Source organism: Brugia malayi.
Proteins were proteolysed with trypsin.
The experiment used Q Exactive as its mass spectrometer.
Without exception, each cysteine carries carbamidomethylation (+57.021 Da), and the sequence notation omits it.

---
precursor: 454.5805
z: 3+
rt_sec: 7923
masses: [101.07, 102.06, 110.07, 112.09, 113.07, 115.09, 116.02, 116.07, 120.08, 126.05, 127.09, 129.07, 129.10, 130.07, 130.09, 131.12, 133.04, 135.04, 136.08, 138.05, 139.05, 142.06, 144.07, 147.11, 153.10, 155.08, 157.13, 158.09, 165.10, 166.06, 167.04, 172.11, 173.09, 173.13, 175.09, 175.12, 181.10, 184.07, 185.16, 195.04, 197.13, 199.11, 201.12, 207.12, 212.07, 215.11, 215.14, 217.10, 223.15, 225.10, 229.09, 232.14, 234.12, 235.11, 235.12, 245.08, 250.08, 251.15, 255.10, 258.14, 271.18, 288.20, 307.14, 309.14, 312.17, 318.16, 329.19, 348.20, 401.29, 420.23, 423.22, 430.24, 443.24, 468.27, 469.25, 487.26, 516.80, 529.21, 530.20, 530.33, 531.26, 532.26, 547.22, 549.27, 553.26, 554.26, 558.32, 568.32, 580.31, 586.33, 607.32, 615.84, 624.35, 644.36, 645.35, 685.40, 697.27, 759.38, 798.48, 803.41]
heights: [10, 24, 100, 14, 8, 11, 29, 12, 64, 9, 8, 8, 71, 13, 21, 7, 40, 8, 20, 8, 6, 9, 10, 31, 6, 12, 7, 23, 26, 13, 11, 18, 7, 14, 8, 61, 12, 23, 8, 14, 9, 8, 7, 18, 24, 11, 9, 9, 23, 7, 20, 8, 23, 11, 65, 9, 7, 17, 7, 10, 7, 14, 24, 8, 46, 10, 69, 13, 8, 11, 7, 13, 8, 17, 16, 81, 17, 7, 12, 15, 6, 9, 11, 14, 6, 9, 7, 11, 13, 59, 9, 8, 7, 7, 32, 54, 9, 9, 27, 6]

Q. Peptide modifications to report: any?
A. The answer is no.

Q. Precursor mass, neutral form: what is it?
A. Computed: 1360.720 Da. Method: (m/z − 1.00728) × 3.

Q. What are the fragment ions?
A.
110.07	imm(H)
112.09	imm(R-17)
158.09	y1-17
165.10	y3(2+)
175.12	y1
212.07	b2-17
215.11	y2-17
229.09	b2
232.14	y2
258.14	internal-VGT
312.17	y3-17
329.19	y3
348.20	internal-PHI
430.24	y4
468.27	y9(2+)
469.25	y5-18
487.26	y5
516.80	y10(2+)
547.22	b5-17
558.32	y11-18(2+)
568.32	y6-18
586.33	y6
624.35	y12(2+)
685.40	y7
759.38	b7-17
798.48	y8

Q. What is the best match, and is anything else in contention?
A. NNTPHIVVGTPGR (confident, 99%)